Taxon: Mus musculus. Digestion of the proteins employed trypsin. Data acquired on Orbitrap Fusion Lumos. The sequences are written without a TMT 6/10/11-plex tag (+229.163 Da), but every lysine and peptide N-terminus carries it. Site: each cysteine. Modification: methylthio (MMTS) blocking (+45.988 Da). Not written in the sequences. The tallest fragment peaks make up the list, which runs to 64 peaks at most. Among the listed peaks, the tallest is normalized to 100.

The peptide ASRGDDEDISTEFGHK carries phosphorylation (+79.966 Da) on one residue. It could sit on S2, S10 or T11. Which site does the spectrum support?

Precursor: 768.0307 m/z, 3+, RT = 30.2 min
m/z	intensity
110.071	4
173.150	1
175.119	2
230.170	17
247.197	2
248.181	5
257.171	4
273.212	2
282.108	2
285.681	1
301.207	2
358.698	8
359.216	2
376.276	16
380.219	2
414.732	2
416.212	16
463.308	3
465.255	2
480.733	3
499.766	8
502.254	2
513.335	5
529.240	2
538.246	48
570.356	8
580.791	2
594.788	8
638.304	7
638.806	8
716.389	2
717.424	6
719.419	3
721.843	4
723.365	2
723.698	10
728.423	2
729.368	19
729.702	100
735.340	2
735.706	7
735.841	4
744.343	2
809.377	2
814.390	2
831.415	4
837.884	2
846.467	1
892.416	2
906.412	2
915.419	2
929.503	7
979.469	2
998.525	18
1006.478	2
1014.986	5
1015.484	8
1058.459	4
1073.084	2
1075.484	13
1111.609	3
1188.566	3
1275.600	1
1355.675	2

On the basis of b(10)++ at 638.304 and b(10) at 1275.600, the site that fits is T11, not S10. The assignment to T11 agrees with b(6)++ at 416.212, b(8)++ at 538.246 and b(8) at 1075.484, while the assignment to S2 does not. The modification is placed on T11, which gives ASRGDDEDIST(ph)EFGHK.

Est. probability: 0.99
Peak identities: imm(H) 110.071, cleaved tag 230.170, y(2)++ 257.171, a(1) 273.212, y(3)++ 285.681, b(1) 301.207, b(5)++ 358.698, y(4)++ 359.216, y(1) 376.276, y(5)-H2O++ 414.732, b(6)++ 416.212, y(6)-H3PO4++ 465.255, b(7)++ 480.733, y(2) 513.335, b(8)-H2O++ 529.240, b(8)++ 538.246, y(3) 570.356, b(9)++ 594.788, b(10)++ 638.304, b(10)++ M+1 638.806, b(5) 716.389, y(4) 717.424, b(12)-H3PO4++ 744.343, b(6)-NH3 814.390, b(6) 831.415, y(5) 846.467, y(6)-H3PO4 929.503, b(8)-NH3 1058.459, b(8) 1075.484, b(9) 1188.566, b(10) 1275.600